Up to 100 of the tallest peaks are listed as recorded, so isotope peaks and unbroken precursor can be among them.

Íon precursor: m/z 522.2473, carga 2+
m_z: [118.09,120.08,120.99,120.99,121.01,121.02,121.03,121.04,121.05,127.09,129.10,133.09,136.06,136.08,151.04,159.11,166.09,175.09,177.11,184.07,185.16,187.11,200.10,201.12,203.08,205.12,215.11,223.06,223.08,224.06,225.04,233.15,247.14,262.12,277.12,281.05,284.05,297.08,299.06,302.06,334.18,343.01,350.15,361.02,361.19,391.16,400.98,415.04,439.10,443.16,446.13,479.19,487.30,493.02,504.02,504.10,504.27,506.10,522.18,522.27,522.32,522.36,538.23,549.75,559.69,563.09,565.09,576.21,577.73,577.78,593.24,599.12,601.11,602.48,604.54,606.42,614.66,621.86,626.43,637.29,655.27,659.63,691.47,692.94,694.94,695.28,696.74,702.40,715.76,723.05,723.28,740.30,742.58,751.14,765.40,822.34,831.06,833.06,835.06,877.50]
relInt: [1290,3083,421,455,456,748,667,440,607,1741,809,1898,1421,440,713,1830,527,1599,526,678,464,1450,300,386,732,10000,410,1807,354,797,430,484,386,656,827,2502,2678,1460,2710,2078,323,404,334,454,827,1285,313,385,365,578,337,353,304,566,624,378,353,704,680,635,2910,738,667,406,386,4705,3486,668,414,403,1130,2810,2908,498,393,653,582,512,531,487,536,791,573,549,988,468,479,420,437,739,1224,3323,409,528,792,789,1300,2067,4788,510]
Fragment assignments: 118.09 -> y1; 120.08 -> imm(F); 175.09 -> a2; 187.11 -> y2-H2O; 203.08 -> b2; 205.12 -> y2; 334.18 -> internal FVS; 350.15 -> b3; 361.19 -> internal NFV; 391.16 -> internal FEN; 479.19 -> b4; 538.23 -> internal FENF; 576.21 -> b5-NH3; 593.24 -> b5; 723.28 -> b6-NH3; 740.30 -> b6; 822.34 -> b7-NH3
Possible sequences:
- AMFENFVSV, probability 99%
Modifications: none; Chemical formula: C48H70N10O14S; Calculated monoisotopic mass: 1042.4794 Da; Precursor mass error: +0.7 ppm; Share of listed intensity explained: 27%; Source protein: Nuclear cap-binding protein subunit 1 (NCBP1, Q09161); Order not shown by the fragments: A1-M2

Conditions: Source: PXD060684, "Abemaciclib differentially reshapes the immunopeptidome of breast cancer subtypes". The analysed material came from Homo sapiens. The peptides were not produced by a protease digestion step. Measured on LTQ FT.